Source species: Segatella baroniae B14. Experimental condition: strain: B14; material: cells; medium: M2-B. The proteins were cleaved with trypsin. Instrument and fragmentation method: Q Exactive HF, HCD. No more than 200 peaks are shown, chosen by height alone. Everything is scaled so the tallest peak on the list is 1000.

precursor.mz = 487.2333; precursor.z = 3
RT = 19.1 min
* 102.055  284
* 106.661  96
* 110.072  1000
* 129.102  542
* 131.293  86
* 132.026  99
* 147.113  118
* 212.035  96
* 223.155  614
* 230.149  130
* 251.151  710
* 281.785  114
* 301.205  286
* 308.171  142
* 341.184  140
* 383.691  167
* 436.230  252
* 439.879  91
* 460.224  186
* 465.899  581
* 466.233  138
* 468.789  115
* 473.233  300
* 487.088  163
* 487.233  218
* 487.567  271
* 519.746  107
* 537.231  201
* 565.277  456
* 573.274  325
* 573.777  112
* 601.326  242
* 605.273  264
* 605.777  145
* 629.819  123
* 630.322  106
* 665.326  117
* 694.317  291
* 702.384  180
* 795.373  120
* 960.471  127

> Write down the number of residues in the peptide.
12 amino acid residues.

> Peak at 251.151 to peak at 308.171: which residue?
The distance between the peaks is 57.020, which fits the residue mass of glycine (G), 57.021.

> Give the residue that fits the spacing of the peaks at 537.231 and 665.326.
The residue mass of lysine (K) is 128.095, which matches the gap of 128.095.

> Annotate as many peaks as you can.
147.113: y(1)+, 537.231: y(4)+, 665.326: y(5)+, 383.691: y(6)++, 605.273: y(10)++, 251.151: b(2)+, 308.171: b(3)+, 436.230: b(4)+, 565.277: b(5)+, 694.317: b(6)+, 795.373: b(7)+, 519.746: b(9)++, 129.102: y(1)-H2O+, 230.149: y(2)-CH4SO+, 473.233: y(4)-CH4SO+, 601.326: y(5)-CH4SO+, 573.274: y(10)-CH4SO++, 223.155: a(2)+, 465.899: p-CH4SO+++, 487.233: p+++, 102.055: immonium E, 110.072: immonium H, 466.233: p-CH4SO+++ 13C, 487.567: p+++ 13C, 573.777: y(10)-CH4SO++ 13C, 605.777: y(10)++ 13C

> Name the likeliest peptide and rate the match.
HLGQEETKDQM(ox)K
Confidence: 99%

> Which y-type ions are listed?
y1, y4, y5, y6 and y10.

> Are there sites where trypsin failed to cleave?
Missed cleavages: 1; C-terminal to K8.

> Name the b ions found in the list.
b2, b3, b4, b5, b6, b7 and b9.

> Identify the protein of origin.
Dipeptidyl peptidase IV (PBR_2849, D8DT96), residues 534 to 545.